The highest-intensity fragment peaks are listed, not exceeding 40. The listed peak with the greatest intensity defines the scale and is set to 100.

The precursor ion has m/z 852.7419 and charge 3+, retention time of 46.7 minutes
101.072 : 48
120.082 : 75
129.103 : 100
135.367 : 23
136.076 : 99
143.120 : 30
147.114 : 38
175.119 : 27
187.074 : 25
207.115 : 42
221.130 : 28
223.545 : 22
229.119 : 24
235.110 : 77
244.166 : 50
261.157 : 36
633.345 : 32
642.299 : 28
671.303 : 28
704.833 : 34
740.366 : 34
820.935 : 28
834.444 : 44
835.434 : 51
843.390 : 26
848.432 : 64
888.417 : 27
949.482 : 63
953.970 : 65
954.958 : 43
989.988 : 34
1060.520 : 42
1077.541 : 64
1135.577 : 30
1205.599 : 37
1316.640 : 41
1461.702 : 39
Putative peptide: KVGDPFDESTFQGAQTSQMQLNK, highly likely
PTMs: none; Chemical formula: C109H170N30O39S; Theoretical neutral mass: 2555.1962 Da; Precursor mass error: +3.0 ppm; Matched intensity: 44%; From protein: Potassium-activated aldehyde dehydrogenase, mitochondrial (ALD4, P46367); Taxon: Saccharomyces cerevisiae; Termini: one end was not made by the enzyme; Stretches of unproven order: K1-E8, S9-Q12, S17-Q18, M19-L21
Ions assigned:
101.072 : 48 <Imm-Q>
120.082 : 75 <Imm-F>
129.103 : 100 <y1-H2O>
135.367 : 23 <n/a>
136.076 : 99 <n/a>
143.120 : 30 <n/a>
147.114 : 38 <y1>
175.119 : 27 <n/a>
187.074 : 25 <n/a>
207.115 : 42 <n/a>
221.130 : 28 <n/a>
223.545 : 22 <n/a>
229.119 : 24 <n/a>
235.110 : 77 <n/a>
244.166 : 50 <n/a>
261.157 : 36 <y2>
633.345 : 32 <y5>
642.299 : 28 <n/a>
671.303 : 28 <n/a>
704.833 : 34 <b13 2+>
740.366 : 34 <n/a>
820.935 : 28 <n/a>
834.444 : 44 <n/a>
835.434 : 51 <n/a>
843.390 : 26 <n/a>
848.432 : 64 <y7>
888.417 : 27 <b8>
949.482 : 63 <y8>
953.970 : 65 <n/a>
954.958 : 43 <n/a>
989.988 : 34 <n/a>
1060.520 : 42 <y9-NH3>
1077.541 : 64 <y9>
1135.577 : 30 <n/a>
1205.599 : 37 <y11>
1316.640 : 41 <y12-NH3>
1461.702 : 39 <n/a>

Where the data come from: Origin (species): Saccharomyces cerevisiae. Experimental condition: material: mitochondria; genotype: wild type; method: Orbitrap Exploris 480, DDA positive mode. Digestion enzyme: trypsin. Peptides were fragmented with HCD.